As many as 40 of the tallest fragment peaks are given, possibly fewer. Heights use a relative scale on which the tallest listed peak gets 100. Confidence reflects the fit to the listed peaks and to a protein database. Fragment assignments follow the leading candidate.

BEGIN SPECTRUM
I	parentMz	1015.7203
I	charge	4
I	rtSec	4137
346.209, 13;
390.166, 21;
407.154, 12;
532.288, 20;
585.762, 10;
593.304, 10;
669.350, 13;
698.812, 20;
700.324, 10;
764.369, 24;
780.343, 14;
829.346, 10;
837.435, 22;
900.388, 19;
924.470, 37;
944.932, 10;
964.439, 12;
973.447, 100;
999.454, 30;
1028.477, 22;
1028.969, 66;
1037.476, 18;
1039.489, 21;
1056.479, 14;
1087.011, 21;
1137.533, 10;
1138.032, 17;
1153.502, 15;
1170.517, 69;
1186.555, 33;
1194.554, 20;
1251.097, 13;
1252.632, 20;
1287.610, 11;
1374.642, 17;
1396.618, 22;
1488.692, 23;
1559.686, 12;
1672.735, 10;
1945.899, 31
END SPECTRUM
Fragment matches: 346.209 y3, 390.166 internal PEY, 407.154 b3, 532.288 y4, 585.762 b11^2, 593.304 internal PHSTAV, 669.350 y5, 698.812 b13^2, 780.343 b14^2, 829.346 b7, 837.435 y7, 900.388 b8, 924.470 y8, 964.439 y17-H2O^2, 973.447 y17^2, 999.454 b9, 1028.477 y18-H2O^2, 1028.969 y18-NH3^2, 1037.476 y18^2, 1039.489 y9, 1056.479 b10, 1087.011 y19^2, 1137.533 y20^2, 1138.032 y20^2 isotope, 1153.502 b11-NH3, 1170.517 b11, 1186.555 y10, 1194.554 y21^2, 1251.097 y22^2, 1287.610 y11, 1374.642 y12, 1396.618 b13, 1488.692 y13, 1559.686 b14, 1945.899 y17
Top candidate: YQDPHSTAVGNPEYLNTVQPTC[+57.0215]VNSTFDSPAHWAQK (high)
Mods: carbamidomethylation on C22 | Calculated mass: 4058.8493 Da | Mass error: +0.7 ppm | Share of listed intensity explained: 92% | Bonds covered: 23 of 35 | From protein: Epidermal growth factor receptor (EGFR, P00533) | Neutral mass: 4058.852 Da

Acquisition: Taxonomy: Homo sapiens. Recorded for this sample: material: cells; genotype: EGFR T1041A; extract: EGFR immunoprecipitate; method: AP-MS, Q Exactive. Fragmentation was done with HCD.